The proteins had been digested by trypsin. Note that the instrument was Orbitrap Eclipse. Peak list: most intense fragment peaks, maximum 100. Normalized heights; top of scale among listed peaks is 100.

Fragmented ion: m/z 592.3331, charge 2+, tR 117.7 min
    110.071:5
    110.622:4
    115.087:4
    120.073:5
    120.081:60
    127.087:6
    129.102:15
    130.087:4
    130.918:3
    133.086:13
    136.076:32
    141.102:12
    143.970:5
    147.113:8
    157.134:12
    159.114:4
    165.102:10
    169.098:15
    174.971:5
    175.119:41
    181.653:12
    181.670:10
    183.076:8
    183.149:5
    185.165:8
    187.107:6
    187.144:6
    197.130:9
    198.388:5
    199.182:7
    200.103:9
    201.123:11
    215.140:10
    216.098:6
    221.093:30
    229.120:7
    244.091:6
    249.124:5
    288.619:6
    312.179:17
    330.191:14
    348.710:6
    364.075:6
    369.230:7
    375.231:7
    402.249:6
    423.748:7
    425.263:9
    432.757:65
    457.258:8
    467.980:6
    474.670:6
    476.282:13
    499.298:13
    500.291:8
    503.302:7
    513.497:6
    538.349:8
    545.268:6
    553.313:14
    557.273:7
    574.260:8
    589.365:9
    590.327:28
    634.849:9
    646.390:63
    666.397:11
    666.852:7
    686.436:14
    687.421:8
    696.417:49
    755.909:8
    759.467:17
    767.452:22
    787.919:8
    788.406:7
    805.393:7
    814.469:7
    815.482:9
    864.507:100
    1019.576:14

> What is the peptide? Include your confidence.
#1 YGVPASALLHR, 0.99

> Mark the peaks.
864.507 -> y8 | 432.757 -> y8++ | 696.417 -> y6 | 175.119 -> y1 | 136.076 -> Y immonium | 221.093 -> b2 | 767.452 -> y7 | 312.179 -> y2 | 425.263 -> y3 | 538.349 -> y4 | 423.748 -> y8-H2O++ | 557.273 -> b6-H2O | 348.710 -> y6++ | 110.071 -> H immonium